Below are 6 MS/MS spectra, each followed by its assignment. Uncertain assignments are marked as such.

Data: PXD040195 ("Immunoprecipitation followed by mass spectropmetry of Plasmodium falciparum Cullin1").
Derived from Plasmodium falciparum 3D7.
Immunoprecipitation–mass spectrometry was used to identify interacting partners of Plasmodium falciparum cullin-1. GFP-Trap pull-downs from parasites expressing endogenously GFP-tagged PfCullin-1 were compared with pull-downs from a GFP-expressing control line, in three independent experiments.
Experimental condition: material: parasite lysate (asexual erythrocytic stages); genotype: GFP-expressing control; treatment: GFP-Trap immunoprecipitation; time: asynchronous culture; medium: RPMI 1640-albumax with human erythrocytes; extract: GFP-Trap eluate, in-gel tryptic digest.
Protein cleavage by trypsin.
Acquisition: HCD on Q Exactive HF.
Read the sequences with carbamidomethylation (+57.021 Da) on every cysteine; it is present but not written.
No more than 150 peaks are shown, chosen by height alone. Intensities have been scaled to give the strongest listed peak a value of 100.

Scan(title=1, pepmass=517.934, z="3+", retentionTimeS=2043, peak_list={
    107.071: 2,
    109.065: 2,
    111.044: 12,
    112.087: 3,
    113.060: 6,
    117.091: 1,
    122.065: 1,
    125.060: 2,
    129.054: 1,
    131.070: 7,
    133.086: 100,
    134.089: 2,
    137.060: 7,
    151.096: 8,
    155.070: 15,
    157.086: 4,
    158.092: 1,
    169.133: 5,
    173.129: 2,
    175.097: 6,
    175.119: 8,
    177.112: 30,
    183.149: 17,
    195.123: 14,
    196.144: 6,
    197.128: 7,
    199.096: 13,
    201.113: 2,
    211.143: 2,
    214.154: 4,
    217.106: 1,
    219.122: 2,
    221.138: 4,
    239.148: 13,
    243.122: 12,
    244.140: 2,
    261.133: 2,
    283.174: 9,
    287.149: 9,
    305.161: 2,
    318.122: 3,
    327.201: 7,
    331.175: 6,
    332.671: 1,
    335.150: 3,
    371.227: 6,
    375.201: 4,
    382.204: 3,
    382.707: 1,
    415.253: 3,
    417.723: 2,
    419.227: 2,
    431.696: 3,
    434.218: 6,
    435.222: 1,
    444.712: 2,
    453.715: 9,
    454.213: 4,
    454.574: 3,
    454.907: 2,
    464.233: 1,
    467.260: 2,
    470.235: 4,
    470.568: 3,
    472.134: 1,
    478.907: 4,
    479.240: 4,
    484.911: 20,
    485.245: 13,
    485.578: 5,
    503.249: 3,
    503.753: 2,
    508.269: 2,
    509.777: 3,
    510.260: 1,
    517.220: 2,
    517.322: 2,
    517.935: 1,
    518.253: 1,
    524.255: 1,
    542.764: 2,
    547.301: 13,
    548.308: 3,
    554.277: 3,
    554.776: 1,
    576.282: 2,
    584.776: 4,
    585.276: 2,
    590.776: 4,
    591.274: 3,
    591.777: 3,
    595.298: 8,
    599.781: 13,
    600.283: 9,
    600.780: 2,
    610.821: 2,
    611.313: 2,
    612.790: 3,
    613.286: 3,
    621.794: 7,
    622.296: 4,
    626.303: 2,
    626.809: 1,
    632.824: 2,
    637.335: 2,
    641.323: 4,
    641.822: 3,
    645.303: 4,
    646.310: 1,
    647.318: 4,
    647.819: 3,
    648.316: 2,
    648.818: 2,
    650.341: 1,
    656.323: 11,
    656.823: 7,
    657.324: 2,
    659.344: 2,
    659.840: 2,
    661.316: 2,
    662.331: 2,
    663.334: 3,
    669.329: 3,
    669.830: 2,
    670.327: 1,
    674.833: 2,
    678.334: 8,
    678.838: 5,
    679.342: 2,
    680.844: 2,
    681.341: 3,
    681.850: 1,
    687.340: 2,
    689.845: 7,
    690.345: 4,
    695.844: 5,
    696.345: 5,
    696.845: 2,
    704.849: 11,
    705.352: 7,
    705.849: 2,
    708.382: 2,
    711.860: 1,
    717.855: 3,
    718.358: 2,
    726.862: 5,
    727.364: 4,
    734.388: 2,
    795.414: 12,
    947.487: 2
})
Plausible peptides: unassigned

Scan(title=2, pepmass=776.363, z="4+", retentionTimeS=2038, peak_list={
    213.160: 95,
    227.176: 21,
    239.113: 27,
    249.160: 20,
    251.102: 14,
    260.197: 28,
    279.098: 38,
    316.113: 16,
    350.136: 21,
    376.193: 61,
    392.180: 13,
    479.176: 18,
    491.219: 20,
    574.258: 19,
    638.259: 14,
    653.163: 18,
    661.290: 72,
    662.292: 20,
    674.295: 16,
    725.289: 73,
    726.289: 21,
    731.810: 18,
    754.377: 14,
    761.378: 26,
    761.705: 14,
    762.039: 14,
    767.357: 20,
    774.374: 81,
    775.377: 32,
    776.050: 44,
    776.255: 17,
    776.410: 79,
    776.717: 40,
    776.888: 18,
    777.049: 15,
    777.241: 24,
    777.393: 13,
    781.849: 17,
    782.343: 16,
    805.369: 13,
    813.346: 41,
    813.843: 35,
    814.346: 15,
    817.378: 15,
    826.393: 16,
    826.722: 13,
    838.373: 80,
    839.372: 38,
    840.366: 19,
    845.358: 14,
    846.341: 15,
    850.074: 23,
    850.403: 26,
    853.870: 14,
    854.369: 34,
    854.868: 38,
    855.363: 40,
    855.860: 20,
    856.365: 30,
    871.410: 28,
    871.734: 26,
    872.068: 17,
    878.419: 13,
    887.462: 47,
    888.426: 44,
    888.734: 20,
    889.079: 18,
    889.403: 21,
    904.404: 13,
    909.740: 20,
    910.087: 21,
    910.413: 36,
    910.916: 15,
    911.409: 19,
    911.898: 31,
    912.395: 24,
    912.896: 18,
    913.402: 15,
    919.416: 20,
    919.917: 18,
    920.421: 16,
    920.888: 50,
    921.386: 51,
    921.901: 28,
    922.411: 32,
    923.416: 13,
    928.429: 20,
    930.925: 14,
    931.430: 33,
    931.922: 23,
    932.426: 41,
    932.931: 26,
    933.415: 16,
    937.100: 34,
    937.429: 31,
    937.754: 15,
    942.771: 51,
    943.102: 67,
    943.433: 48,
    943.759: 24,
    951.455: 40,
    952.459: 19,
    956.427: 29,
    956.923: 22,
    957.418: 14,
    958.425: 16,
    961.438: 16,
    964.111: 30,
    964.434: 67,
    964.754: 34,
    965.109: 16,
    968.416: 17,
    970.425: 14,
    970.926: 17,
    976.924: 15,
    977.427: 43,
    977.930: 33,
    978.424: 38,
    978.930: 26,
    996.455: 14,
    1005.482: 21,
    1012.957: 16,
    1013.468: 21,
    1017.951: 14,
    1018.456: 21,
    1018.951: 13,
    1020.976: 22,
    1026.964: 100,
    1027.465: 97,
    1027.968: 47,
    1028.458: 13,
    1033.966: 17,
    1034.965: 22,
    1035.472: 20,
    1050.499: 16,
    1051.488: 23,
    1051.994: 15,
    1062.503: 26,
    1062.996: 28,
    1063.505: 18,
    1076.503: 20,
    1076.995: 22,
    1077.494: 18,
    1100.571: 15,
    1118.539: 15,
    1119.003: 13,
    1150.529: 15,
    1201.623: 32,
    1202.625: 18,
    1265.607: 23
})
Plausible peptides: {"VLYDAEISQIHQSVTDTNVILSM[Oxidation]DNSR, carrying a calcium ion in place of two protons (+37.947 Da) at an undetermined site": 0.40, "something unlisted": 0.60}
Fragment matches:
1026.96	b18^2
1027.47	b18^2 iso1
213.16	b2
774.37	y7-CH4SO
838.37	y7
725.29	y6
661.29	y6-CH4SO
376.19	y3
1027.97	b18^2 iso2
887.46	y8-CH4SO
977.43	y17-NH3^2
951.46	y8
839.37	y7 iso1
978.42	y17-NH3^2 iso2
977.93	y17-NH3^2 iso1
1201.62	y11-CH4SO
775.38	y7-CH4SO iso1
964.11	y25^3
871.41	y23^3
978.93	y17-NH3^2 iso3
1265.61	y11
1077.00	b19^2 iso1
726.29	y6 iso1
1018.46	b18-NH3^2
350.14	internal YDA
909.74	y24^3
919.42	b16^2
1076.50	b19^2
491.22	y4
662.29	y6-CH4SO iso1
574.26	y5-CH4SO
952.46	y8 iso1
1077.49	b19^2 iso2
479.18	internal YDAE
919.92	b16^2 iso1
1202.63	y11-CH4SO iso1
1033.97	y18-NH3^2
316.11	internal DAE
961.44	b17-NH3^2
920.42	b16^2 iso2
976.92	y17-H2O^2
1100.57	y10-CH4SO
1017.95	b18-H2O^2
638.26	y5
392.18	internal LYD
1018.95	b18-NH3^2 iso1

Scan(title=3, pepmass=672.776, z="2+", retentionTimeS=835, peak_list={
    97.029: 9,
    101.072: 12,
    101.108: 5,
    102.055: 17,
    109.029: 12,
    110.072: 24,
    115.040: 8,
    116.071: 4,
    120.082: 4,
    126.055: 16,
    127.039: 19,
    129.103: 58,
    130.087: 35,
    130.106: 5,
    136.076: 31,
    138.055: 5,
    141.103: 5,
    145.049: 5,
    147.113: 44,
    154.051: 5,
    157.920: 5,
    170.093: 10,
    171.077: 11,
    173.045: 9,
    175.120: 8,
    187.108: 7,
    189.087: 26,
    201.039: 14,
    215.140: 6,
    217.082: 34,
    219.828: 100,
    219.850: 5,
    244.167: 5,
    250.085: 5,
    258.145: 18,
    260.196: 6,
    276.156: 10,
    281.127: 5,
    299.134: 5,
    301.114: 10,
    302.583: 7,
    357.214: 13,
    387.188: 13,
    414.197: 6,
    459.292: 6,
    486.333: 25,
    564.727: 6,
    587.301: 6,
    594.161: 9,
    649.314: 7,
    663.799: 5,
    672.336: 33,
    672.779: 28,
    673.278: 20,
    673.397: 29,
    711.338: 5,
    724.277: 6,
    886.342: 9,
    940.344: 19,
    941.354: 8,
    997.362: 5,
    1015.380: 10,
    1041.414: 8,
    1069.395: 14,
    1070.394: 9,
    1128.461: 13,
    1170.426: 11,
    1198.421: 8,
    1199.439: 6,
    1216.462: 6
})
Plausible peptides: {"SELENETDEEK + a sodium ion in place of a proton (+21.982 Da) (site open)": 0.90}
Taxon: Plasmodium falciparum
Fragment matches:
129.10	y1-H2O
147.11	y1
130.09	y1-NH3
217.08	b2
672.78	p^2
189.09	a2
673.28	p^2 iso1
940.34	b8
258.15	y2-H2O
102.06	imm. E
1069.40	b9
1128.46	y9
387.19	y3-H2O
276.16	y2
1015.38	y8
1070.39	b9 iso1
886.34	y7
1198.42	b10
941.35	b8 iso1
724.28	b6
564.73	y9^2
997.36	y8-H2O
101.11	imm. K
130.11	y1-H2O iso1

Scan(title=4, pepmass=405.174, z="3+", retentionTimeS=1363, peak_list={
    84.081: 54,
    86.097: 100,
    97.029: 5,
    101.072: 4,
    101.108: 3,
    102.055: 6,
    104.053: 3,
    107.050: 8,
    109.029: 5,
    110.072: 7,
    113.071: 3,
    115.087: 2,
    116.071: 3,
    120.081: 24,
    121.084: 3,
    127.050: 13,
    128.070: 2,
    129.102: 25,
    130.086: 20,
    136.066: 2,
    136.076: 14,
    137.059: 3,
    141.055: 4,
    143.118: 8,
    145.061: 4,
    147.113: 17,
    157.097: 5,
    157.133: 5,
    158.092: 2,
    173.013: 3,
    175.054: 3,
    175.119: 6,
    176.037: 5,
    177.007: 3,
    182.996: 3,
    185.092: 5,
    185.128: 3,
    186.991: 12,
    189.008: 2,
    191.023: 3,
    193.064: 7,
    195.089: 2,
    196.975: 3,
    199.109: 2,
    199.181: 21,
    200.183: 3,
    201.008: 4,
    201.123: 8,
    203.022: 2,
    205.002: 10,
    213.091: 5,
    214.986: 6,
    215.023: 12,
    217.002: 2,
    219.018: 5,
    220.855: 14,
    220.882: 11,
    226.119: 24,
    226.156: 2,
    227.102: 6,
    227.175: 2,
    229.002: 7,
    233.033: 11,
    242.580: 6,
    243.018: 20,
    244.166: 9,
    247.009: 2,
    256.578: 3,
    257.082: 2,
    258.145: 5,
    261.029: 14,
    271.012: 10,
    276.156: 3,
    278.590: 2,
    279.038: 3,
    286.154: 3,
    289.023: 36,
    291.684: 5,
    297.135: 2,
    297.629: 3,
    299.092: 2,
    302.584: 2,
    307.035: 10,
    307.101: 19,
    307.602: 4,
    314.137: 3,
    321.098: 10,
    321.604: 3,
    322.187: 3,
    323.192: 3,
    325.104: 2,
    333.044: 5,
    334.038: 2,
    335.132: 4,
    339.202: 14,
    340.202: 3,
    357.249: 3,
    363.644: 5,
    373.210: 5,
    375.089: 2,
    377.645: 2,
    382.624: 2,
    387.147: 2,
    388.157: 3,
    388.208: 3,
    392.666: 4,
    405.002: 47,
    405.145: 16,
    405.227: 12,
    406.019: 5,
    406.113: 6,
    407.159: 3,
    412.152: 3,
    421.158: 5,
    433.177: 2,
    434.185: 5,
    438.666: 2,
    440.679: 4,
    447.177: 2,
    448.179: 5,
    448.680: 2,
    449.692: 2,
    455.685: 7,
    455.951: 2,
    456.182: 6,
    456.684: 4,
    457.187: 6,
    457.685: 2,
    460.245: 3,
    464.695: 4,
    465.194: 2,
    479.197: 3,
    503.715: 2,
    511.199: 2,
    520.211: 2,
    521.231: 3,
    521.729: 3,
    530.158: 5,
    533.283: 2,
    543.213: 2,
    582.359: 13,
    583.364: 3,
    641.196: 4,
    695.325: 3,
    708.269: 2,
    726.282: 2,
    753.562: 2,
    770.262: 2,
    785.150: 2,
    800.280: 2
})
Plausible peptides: {"GDLGMEISPEK and a calcium ion in place of two protons (+37.947 Da), position not fixed by the fragments": 0.75, "something unlisted": 0.25}
Fragment matches:
86.10	imm. L/I
84.08	imm. K-NH3
129.10	y1-H2O
130.09	y1-NH3
147.11	y1
455.69	y8-H2O^2
102.06	imm. E
456.18	y8-H2O^2 iso1
258.15	a3
373.21	y3
464.70	y8^2
456.68	y8-H2O^2 iso2
145.06	a2
641.20	b6
314.14	internal SPE
460.25	y4
276.16	y2
521.23	y9^2
521.73	y9^2 iso1
101.11	imm. K
104.05	imm. M
465.19	y8^2 iso1

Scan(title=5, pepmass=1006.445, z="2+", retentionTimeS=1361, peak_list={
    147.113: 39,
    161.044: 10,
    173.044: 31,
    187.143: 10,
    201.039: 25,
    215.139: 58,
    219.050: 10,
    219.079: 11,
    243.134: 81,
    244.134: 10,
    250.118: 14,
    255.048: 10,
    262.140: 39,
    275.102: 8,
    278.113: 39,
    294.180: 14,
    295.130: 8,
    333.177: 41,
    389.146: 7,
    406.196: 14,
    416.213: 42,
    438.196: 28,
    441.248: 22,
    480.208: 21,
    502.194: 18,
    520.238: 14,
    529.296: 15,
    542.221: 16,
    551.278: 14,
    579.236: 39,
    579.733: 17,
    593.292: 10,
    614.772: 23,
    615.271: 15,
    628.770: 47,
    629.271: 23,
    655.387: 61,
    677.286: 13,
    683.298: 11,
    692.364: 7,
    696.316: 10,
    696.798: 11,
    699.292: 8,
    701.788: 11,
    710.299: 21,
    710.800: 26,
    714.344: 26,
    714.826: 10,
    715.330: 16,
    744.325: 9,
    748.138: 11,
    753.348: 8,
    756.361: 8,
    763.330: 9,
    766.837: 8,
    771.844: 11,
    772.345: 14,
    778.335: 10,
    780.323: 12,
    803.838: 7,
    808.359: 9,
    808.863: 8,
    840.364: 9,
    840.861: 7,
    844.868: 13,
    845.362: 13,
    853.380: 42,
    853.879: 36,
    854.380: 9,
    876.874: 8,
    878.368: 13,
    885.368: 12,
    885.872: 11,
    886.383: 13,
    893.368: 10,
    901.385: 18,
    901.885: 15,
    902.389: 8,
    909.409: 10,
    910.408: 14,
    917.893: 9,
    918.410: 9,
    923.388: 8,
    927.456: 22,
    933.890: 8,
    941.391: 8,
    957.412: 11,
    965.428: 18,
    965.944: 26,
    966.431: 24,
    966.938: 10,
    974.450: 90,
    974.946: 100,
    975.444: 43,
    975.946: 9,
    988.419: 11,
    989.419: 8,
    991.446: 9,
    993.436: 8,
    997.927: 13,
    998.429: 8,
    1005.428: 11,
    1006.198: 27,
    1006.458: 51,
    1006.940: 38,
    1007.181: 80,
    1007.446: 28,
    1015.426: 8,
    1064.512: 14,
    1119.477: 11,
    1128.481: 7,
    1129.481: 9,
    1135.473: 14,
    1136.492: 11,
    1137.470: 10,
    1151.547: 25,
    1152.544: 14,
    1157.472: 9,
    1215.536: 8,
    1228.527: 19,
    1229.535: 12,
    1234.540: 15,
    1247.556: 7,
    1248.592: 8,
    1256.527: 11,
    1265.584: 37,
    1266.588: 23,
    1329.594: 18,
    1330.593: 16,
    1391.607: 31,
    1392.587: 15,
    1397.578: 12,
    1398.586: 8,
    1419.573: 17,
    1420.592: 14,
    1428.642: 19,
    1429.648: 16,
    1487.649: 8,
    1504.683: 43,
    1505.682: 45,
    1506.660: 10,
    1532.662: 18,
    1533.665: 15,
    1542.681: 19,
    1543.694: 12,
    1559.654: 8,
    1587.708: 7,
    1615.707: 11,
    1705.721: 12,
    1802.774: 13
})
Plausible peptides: unidentified

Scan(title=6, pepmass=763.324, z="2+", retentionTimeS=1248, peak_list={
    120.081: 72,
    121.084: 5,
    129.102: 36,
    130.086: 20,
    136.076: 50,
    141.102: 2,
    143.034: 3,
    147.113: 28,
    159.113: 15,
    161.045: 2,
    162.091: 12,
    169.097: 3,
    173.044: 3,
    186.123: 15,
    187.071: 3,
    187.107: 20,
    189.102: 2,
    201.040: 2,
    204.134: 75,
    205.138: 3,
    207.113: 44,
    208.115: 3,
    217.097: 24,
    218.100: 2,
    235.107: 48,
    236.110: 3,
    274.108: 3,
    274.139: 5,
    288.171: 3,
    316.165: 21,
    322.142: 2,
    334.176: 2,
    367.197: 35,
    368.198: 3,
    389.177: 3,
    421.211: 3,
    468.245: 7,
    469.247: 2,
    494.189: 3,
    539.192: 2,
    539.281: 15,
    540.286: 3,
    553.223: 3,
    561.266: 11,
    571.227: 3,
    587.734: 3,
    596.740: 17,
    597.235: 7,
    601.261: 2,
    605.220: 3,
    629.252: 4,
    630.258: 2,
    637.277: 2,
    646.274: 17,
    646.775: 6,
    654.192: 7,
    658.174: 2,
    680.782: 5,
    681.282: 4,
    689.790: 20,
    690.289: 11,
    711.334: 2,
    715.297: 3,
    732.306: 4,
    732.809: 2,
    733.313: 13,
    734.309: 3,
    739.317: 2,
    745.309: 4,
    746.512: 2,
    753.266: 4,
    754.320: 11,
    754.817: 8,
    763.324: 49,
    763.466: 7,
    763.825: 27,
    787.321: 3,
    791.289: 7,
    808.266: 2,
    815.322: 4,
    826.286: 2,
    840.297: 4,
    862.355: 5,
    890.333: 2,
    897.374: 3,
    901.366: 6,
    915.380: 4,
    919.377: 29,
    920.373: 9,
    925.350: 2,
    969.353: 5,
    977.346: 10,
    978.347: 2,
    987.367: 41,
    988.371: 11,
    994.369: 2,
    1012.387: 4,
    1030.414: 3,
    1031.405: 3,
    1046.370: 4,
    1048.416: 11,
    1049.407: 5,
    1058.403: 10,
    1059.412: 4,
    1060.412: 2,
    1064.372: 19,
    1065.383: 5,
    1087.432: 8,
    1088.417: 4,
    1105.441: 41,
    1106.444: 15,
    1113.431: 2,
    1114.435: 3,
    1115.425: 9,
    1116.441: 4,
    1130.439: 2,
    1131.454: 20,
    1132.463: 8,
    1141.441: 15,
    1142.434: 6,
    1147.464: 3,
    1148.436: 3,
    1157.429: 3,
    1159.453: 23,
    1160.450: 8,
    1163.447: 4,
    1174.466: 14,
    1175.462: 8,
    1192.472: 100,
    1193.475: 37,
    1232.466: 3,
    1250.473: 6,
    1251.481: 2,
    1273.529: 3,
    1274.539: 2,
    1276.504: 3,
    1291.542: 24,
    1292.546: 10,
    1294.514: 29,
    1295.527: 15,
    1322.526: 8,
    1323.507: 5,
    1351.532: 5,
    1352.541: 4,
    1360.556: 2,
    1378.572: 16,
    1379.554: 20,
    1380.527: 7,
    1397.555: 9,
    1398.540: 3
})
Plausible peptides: {"FSVSGEGEGDATYGK with a sodium ion in place of a proton (+21.982 Da) (unlocalised)": 0.90}
Taxon: Aequorea victoria
Fragment matches:
1192.47	y12
204.13	y2
120.08	imm. F
136.08	imm. Y
763.32	p^2
235.11	b2
207.11	a2
1105.44	y11
987.37	b10
1193.48	y12 iso1
129.10	y1-H2O
367.20	y3
1294.51	a13
919.38	y9
147.11	y1
763.83	p^2 iso1
1291.54	y13
217.10	b2-H2O
1159.45	b12
316.17	b3-H2O
689.79	y14^2
1131.45	a12
187.11	y2-NH3
130.09	y1-NH3
646.27	y13^2
596.74	y12^2
1378.57	y14
186.12	y2-H2O
1141.44	b12-H2O
1106.44	y11 iso1
1295.53	a13 iso1
539.28	y5
1174.47	y12-H2O
1048.42	y10
754.32	p-H2O^2
988.37	b10 iso1
690.29	y14^2 iso1
1058.40	b11
1292.55	y13 iso1
920.37	y9 iso1
1087.43	y11-H2O
1322.53	b13
1160.45	b12 iso1
1132.46	a12 iso1
1175.46	y12-H2O iso1
754.82	p-H2O^2 iso1
468.25	y4
646.78	y13^2 iso1
901.37	y9-H2O
969.35	b10-H2O
680.78	y14-H2O^2
862.36	y8
121.08	imm. F iso1
274.14	internal SVS
1088.42	y11-NH3
815.32	b8
681.28	y14-H2O^2 iso1
1059.41	b11 iso1
1273.53	y13-H2O
787.32	a8
1030.41	y10-H2O
205.14	y2 iso1
368.20	y3 iso1
587.73	y12-H2O^2
236.11	b2 iso1
208.12	a2 iso1
421.21	b4
540.29	y5 iso1
187.07	internal GE
553.22	y11^2
469.25	y4 iso1
637.28	y6-NH3
218.10	b2-H2O iso1
1060.41	b11 iso2
1360.56	y14-H2O
334.18	b3
1274.54	y13-H2O iso1
711.33	y7
322.14	internal TYG